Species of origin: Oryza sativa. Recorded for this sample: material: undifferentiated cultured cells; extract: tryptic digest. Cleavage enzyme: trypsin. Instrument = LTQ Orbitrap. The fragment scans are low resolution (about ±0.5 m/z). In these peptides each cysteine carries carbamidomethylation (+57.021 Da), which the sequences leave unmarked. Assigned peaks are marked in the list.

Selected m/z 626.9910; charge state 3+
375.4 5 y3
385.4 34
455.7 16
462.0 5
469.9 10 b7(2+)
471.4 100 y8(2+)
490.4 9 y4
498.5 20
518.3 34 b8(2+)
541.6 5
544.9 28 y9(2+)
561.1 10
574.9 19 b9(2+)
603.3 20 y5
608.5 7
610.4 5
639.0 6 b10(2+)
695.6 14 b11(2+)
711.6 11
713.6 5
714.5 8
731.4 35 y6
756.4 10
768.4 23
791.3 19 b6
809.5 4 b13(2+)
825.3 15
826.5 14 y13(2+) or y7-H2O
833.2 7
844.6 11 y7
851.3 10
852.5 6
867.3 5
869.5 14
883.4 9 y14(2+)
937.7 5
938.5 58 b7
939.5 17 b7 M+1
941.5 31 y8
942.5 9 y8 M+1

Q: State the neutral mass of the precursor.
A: 1877.951 Da; that is (m/z − 1.00728) times 3.

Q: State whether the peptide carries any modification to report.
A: No reportable modification.

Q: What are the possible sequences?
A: INDRYEFPLQLDLDK - 0.99

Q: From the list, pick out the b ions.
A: b6, b7, b8, b9, b10, b11 and b13.

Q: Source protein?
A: ubiquitinyl hydrolase 1 (P0665A11.32, Q94ED6), residues 401 to 415; the same sequence is also encoded elsewhere (other genes: 2).

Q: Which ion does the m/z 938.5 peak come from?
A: The ion b7 accounts for m/z 938.5: the first 7 residues (INDRYEF), charge 1+.

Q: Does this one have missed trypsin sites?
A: The count is 1, after R4.